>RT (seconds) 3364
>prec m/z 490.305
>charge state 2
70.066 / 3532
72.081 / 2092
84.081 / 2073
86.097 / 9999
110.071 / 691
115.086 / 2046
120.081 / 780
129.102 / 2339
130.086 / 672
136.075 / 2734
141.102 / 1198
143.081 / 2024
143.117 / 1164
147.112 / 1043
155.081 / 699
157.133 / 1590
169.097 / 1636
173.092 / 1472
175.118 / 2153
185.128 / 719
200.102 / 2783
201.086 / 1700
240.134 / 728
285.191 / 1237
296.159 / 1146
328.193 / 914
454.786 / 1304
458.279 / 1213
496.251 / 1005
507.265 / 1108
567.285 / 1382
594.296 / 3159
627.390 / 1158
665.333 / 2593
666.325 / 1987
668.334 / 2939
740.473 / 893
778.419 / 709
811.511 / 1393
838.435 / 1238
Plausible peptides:
#1 APAINLRPK, 99%
Modified residues: none
Theoretical neutral mass: 978.5974 Da
Cleavages seen: 5 of 8
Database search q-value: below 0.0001
Protein's organism: Saccharomyces cerevisiae
Neutral mass: 978.595 Da
What each peak is:
70.07: immonium P
84.08: immonium K-17
86.10: immonium L/I
129.10: y1-18
130.09: y1-17
141.10: a2
147.11: y1
169.10: b2
240.13: b3
454.79: y8^2
627.39: y5
740.47: y6
811.51: y7
Further peaks fit a co-eluting peptide: EALASGQFR/2 at m/z 489.75, with y1 175.12, b2 201.09, y4 507.27, y5 594.30, y6 665.33, y7 778.42

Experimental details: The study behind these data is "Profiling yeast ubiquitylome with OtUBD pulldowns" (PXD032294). The biological material was derived from Saccharomyces cerevisiae. The sample: material: whole cell lysate, affinity pulldown eluate; medium: YPD; time: mid-exponential phase. The sample was digested using trypsin. Acquisition was done on Q Exactive.